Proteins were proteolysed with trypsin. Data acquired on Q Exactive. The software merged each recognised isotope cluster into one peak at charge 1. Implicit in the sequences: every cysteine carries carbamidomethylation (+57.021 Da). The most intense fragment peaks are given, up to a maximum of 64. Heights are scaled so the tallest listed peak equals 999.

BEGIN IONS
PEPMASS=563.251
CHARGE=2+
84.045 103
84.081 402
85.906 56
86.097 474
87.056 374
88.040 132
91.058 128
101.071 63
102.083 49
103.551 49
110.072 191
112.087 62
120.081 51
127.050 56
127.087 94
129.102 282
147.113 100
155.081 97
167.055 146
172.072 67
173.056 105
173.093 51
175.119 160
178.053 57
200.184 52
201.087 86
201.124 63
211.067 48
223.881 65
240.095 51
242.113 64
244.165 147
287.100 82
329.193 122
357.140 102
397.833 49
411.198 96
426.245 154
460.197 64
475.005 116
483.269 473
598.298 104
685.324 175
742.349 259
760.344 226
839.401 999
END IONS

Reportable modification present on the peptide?
None.

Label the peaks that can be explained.
| m/z | ion |
|---|---|
| 87.056 | imm N |
| 88.040 | a1 |
| 112.087 | imm R-NH3 |
| 127.087 | int(PG-CO) |
| 155.081 | int(PG) |
| 172.072 | int(GN) |
| 173.056 | b2 |
| 175.119 | y1 |
| 242.113 | int(PGS) |
| 287.100 | b3 |
| 329.193 | y3 |
| 357.140 | int(PGSD) |
| 411.198 | y9-H2O++ |
| 426.245 | y4 |
| 483.269 | y5 |
| 598.298 | y6 |
| 685.324 | y7 |
| 742.349 | y8 |
| 839.401 | y9 |

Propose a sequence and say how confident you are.
DGNPGSDGPPGR
Certainty: very strong, 99%

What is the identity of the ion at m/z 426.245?
That's y4 at m/z 426.245, in other words the last 4 residues (PPGR), charge 1+.

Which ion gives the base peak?
The peak at m/z 839.401 belongs to y9, i.e. the last 9 residues (PGSDGPPGR), charge 1+.

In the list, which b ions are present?
b2 and b3.

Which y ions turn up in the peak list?
y1, y3, y4, y5, y6, y7, y8 and y9.